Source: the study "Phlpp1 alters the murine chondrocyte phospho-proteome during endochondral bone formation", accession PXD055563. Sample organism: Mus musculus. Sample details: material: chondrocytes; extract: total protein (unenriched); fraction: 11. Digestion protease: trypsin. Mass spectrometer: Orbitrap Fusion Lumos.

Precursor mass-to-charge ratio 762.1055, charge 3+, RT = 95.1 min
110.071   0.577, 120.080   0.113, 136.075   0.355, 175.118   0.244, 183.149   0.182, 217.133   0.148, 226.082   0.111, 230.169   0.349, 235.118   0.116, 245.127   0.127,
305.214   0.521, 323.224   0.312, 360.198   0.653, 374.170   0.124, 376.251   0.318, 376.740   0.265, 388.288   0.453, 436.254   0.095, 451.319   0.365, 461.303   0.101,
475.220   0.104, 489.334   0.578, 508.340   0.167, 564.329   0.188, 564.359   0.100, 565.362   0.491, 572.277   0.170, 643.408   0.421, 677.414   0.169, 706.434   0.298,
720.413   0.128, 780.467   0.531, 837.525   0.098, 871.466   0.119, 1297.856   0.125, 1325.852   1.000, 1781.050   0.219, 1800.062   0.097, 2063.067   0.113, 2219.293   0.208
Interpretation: [+304.2071]-MLITIM[+15.9949]GTVK[+304.2071]PN[+0.9840]ANR
ID confidence: tentative, 45%
Alternative assignments: [+304.2071]-M[+15.9949]LITIMGTVK[+304.2071]PN[+0.9840]ANR (doubtful, 5%)
The site of the modification is ambiguous.
Precursor neutral mass: 2283.295 Da
Marked peaks for the first candidate:
ion	m/z
y1	175.12
y3	360.20
y4	475.22
y5	572.28
b1	436.25
cleaved tag	305.21